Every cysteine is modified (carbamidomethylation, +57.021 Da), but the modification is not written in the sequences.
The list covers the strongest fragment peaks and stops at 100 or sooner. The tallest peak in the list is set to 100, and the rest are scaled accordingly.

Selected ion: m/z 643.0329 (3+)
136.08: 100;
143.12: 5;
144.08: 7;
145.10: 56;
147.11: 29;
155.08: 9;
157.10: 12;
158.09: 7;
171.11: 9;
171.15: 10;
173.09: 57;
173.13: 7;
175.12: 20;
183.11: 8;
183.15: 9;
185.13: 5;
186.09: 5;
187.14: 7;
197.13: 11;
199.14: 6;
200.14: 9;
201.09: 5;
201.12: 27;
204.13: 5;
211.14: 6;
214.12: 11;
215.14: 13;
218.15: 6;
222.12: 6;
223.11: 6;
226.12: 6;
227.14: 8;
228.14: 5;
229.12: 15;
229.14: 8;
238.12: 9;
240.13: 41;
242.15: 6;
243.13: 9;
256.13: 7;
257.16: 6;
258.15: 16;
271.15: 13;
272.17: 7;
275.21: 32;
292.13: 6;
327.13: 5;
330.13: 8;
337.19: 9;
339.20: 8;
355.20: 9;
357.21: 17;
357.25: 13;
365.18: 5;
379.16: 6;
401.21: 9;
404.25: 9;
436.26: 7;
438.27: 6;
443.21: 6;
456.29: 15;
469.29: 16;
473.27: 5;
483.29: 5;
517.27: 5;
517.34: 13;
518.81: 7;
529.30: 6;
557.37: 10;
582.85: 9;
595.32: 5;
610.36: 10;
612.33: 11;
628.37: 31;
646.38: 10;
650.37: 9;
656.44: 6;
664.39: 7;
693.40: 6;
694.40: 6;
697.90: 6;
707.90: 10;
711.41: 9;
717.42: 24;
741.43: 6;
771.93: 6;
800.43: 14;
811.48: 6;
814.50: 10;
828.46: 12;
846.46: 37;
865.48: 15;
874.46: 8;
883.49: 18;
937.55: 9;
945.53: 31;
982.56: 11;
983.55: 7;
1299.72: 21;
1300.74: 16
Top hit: TAVEKVPGTVVEAELEKK
ID confidence: confident, 99%
Modified residues: none | Formula: C85H147N21O29 | Calculated monoisotopic mass: 1926.0674 Da | Intensity explained: 47% | Source protein: PepSY domain-containing protein (NITMOv2_3764, A0A0K2GGR9) | Location: 51-68 | Neutral mass: 1926.077 Da | Order not fixed by the main ion series: T1-A2, P7-T9
Explained peaks:
* 145.10 = a2
* 147.11 = y1
* 155.08 = b2-H2O
* 173.09 = b2
* 238.12 = PGT-H2O internal
* 240.13 = GTV-H2O internal
* 256.13 = PGT internal
* 258.15 = GTV internal
* 275.21 = y2
* 330.13 = EAE internal
* 339.20 = VEK-H2O internal
* 355.20 = VPGT internal
* 357.21 = VEK internal
* 401.21 = b4
* 404.25 = y3
* 443.21 = EAEL internal
* 456.29 = VEKV internal
* 517.34 = y4
* 529.30 = b5
* 610.36 = b6-H2O
* 628.37 = b6
* 646.38 = y5
* 650.37 = y12++
* 717.42 = y6
* 828.46 = y15++
* 846.46 = y7
* 865.48 = b9-H2O
* 883.49 = b9
* 945.53 = y8
* 982.56 = b10
* 1299.72 = y12

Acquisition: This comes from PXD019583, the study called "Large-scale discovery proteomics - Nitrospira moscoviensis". Sampled organism(s): Nitrospira moscoviensis. Proteins were digested with trypsin. Data acquired on Q Exactive.